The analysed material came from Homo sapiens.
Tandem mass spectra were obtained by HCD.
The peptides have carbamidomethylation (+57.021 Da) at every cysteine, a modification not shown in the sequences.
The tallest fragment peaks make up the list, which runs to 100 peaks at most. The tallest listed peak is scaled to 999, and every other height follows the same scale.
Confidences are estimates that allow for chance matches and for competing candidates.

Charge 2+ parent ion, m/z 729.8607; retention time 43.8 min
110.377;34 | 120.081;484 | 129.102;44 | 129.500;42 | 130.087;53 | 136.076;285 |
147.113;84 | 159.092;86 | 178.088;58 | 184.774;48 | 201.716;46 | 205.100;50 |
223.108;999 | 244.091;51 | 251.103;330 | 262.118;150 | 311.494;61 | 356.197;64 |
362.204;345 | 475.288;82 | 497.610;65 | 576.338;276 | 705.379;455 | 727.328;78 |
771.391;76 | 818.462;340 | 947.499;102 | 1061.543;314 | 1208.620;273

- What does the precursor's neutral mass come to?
  M = (m/z − 1.00728) × 2 = 1457.707 Da.

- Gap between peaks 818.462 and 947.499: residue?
  The step is 129.037; glutamate (E) has residue mass 129.043 and matches it.

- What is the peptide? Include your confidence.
  - SYFNELETINTK (prob. 0.99)

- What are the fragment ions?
  immonium F: 120.08
y1-H2O: 129.10
y1-NH3: 130.09
immonium Y: 136.08
y1: 147.11
a2: 223.11
NE internal: 244.09
b2: 251.10
FN internal: 262.12
y3: 362.20
y4: 475.29
y5: 576.34
y6: 705.38
y7: 818.46
y8: 947.50
y9: 1061.54
y10: 1208.62

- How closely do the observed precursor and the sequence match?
  The expected m/z is 729.8592, making the error +2.1 ppm.

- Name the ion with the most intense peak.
  At m/z 223.108: a2, corresponding to the first 2 residues (SY), charge 1+, minus CO.